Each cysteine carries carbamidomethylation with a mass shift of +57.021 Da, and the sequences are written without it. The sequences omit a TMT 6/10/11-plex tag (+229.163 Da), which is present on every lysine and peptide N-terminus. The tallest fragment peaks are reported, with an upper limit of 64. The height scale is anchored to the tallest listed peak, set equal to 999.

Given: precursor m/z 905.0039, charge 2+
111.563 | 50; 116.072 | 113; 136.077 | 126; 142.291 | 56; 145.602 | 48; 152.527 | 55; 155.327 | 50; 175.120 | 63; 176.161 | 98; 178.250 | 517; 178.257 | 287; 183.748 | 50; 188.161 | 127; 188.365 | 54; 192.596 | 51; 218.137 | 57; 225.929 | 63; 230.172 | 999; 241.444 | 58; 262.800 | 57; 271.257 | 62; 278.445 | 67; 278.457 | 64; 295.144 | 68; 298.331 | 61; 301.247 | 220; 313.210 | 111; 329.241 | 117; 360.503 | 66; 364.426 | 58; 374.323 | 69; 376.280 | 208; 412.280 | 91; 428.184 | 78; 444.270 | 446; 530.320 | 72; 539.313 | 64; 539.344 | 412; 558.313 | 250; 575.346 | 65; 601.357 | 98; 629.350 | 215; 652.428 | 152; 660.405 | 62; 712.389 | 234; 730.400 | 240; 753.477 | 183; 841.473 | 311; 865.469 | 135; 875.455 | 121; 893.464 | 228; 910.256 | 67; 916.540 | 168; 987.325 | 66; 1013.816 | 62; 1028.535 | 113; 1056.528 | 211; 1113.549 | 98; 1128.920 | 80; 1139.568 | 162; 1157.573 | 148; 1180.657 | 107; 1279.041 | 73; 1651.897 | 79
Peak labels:
- 376.280: y1+ +K
- 539.344: y2+ +Y
- 652.428: y3+ +I
- 753.477: y4+ +T
- 916.540: y5+ +Y
- 1180.657: y7+ +TY
- 329.241: b1+ +V
- 444.270: b2+ +D
- 558.313: b3+ +N
- 629.350: b4+ +A
- 730.400: b5+ +T
- 893.464: b6+ +Y
- 1056.528: b7+ +Y
- 1157.573: b8+ +T
- 712.389: b5-H2O+
- 875.455: b6-H2O+
- 1139.568: b8-H2O+
- 301.247: a1+
- 530.320: a3+
- 601.357: a4+
- 865.469: a6+
- 1028.535: a7+
- 428.184: TYY internal
- 136.077: imm(Y)
- 230.172: whole tag
Likeliest peptide: VDNATYYTIYK
Estimated probability: 99%
Modified residues: only the fixed ones | Formula: C79[13C]8H131N15[15N]2O24 | Mass error: +9.4 ppm | Bonds covered: 10 of 10 | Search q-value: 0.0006

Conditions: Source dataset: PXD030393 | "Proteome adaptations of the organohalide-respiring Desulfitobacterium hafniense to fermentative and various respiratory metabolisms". organism=Desulfitobacterium hafniense DCB-2. Conditions of this sample: strain: DCB-2; material: cells; extract: OFF-Gel peptide fraction; fraction: 06. The enzyme used for digestion was trypsin. Precursors were fragmented using HCD; instrument: Orbitrap Fusion Lumos.